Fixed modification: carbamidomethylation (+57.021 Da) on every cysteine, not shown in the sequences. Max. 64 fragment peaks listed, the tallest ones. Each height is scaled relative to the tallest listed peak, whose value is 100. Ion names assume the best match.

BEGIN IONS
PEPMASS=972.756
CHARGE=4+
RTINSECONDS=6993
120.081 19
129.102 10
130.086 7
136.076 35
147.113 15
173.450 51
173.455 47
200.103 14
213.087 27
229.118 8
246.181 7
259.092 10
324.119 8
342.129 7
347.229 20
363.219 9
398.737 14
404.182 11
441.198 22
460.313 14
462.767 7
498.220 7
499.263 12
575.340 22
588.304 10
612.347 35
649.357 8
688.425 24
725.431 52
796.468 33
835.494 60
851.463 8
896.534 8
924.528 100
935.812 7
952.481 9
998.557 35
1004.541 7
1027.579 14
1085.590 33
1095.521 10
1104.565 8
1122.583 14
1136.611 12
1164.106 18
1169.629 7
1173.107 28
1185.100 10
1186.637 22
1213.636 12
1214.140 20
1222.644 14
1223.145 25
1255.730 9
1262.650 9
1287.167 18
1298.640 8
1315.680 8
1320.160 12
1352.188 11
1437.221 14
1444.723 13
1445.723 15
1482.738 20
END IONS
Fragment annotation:
- y1, 147.113
- y2, 246.181
- y3, 347.229
- y4, 460.313
- y5, 575.340
- y6, 688.425
- y7, 835.494
- y8, 998.557
- y9, 1085.590
- y10, 1186.637
- y11, 1315.680
- y12, 1444.723
- y23 2+, 1262.650
- y24 2+, 1320.160
- y27 2+, 1482.738
- b4, 499.263
- b5, 612.347
- b6, 725.431
- b6 2+, 363.219
- b7, 796.468
- b7 2+, 398.737
- b8, 924.528
- b8 2+, 462.767
- b10, 1136.611
- b21 2+, 1122.583
- b22 2+, 1173.107
- b23 2+, 1222.644
- b24 2+, 1287.167
- b27 2+, 1445.723
- y1-H2O, 129.102
- y1-NH3, 130.086
- b2-NH3 2+, 120.081
- b22-H2O 2+, 1164.106
- b23-H2O 2+, 1213.636
- b23-NH3 2+, 1214.140
- b27-NH3 2+, 1437.221
- a8, 896.534
- int. AQ, 200.103
- int. PD, 213.087
- int. DI, 229.118
- int. EE, 259.092
- int. PDID, 441.198
- int. PDIDG, 498.220
- imm(Y), 136.076
- b23 2+ 13C, 1223.145
Likeliest peptide: RVNELLAQPDIDGVVITHGTDTVEETSYFLDLTVK
How sure: 99%
PTMs: none; Monoisotopic mass: 3886.9840 Da; Explained intensity: 79%; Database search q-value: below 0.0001; Precursor neutral mass: 3886.995 Da; Residues whose order the peaks leave open: R1-E4, P9-D10, G13-D21

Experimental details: Organisms in this study: Sulfurospirillum multivorans and Sulfurospirillum cavolei NBRC 109482. Protease for the digest: trypsin. Fragmentation was carried out by HCD, with Orbitrap Fusion as the instrument.